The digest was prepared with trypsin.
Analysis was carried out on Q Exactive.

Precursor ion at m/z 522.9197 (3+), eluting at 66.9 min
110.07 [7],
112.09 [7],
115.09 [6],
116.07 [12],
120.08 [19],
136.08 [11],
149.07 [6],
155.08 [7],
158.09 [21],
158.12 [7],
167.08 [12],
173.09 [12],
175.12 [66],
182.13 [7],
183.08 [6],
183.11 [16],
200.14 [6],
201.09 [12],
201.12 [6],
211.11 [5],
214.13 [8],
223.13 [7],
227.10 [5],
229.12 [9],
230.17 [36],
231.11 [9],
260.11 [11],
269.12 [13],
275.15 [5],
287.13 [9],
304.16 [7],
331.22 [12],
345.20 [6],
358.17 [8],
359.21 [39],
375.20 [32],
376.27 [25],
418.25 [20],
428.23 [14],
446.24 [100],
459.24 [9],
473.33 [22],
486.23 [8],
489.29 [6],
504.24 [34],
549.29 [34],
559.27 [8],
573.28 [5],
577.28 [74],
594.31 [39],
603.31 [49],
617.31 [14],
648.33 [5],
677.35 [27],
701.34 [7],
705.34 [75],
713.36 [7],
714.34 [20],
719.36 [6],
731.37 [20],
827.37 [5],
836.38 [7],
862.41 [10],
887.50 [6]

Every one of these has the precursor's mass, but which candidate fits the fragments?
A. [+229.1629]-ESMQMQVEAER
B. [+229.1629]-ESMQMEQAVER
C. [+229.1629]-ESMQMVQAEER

Choose A, [+229.1629]-ESMQMQVEAER. The matched b and y ions number 12 for A, 9 for B and 10 for C.

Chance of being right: 0.99
Peak labels: 112.09 (imm(R-NH3)) | 158.09 (y1-NH3) | 173.09 (EA-CO internal) | 175.12 (y1) | 183.08 (EA-H2O internal) | 201.09 (EA internal) | 201.12 (VE-CO internal) | 211.11 (VE-H2O internal) | 229.12 (VE internal) | 230.17 (cleaved tag) | 260.11 (MQ internal) | 287.13 (y2-NH3) | 304.16 (y2) | 331.22 (a1) | 358.17 (y3-NH3) | 359.21 (b1) | 375.20 (y3) | 418.25 (a2) | 428.23 (b2-H2O) | 446.24 (b2) | 486.23 (y4-H2O) | 504.24 (y4) | 549.29 (a3) | 559.27 (b3-H2O) | 577.28 (b3) | 603.31 (y5) | 677.35 (a4) | 705.34 (b4) | 713.36 (y6-H2O) | 714.34 (y6-NH3) | 731.37 (y6) | 836.38 (b5) | 862.41 (y7)